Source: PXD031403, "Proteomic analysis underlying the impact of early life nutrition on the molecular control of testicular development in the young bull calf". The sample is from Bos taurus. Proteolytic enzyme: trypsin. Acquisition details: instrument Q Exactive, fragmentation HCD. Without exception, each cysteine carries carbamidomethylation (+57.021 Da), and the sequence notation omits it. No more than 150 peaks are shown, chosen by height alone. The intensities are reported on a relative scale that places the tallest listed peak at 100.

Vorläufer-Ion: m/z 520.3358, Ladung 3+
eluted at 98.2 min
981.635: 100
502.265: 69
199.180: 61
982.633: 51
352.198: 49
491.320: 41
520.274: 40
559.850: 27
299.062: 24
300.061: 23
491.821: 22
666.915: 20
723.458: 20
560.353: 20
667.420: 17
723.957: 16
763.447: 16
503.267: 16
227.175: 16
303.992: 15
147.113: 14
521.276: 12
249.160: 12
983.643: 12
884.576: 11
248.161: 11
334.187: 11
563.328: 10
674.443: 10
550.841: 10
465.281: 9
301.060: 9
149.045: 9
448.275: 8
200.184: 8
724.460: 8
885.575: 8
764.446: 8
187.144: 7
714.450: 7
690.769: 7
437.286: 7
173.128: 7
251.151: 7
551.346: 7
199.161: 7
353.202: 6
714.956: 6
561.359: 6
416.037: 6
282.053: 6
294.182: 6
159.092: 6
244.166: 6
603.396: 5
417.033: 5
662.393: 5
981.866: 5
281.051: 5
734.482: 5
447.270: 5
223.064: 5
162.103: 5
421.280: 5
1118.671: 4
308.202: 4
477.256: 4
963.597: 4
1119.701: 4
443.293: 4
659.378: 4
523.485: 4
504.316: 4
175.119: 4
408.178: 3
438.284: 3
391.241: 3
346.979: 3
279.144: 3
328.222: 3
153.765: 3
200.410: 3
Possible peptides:
* ILTIHPPILLSLTK (99%)
Cleavages seen: 10 of 13
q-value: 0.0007
Protein: E3 ubiquitin-protein ligase RNF213 (LOC509283, A0A3Q1LV49)
Location: 3862-3875
Protein's organism: Bos taurus
Observed mass: 1557.986 Da
Peak identities:
m/z 147.113: y1
m/z 248.161: y2
m/z 448.275: y4
m/z 674.443: y6
m/z 884.576: y8
m/z 981.635: y9
m/z 491.320: y9²⁺
m/z 559.850: y10²⁺
m/z 666.915: y12²⁺
m/z 723.458: y13²⁺
m/z 227.175: b2
m/z 328.222: b3
m/z 550.841: y10-H2O²⁺
m/z 714.450: y13-H2O²⁺
m/z 199.180: a2
m/z 251.151: internal IH
m/z 334.187: internal TIH-H2O
m/z 352.198: internal TIH
m/z 421.280: internal PPIL
m/z 465.281: internal LTIH
m/z 200.184: a2 M+1
m/z 353.202: internal TIH M+1
m/z 491.821: y9²⁺ M+1
m/z 551.346: y10-H2O²⁺ M+1
m/z 560.353: y10²⁺ M+1
m/z 667.420: y12²⁺ M+1
m/z 714.956: y13-H2O²⁺ M+1
m/z 723.957: y13²⁺ M+1
m/z 724.460: y13²⁺ M+2
m/z 885.575: y8 M+1
m/z 982.633: y9 M+1
m/z 983.643: y9 M+2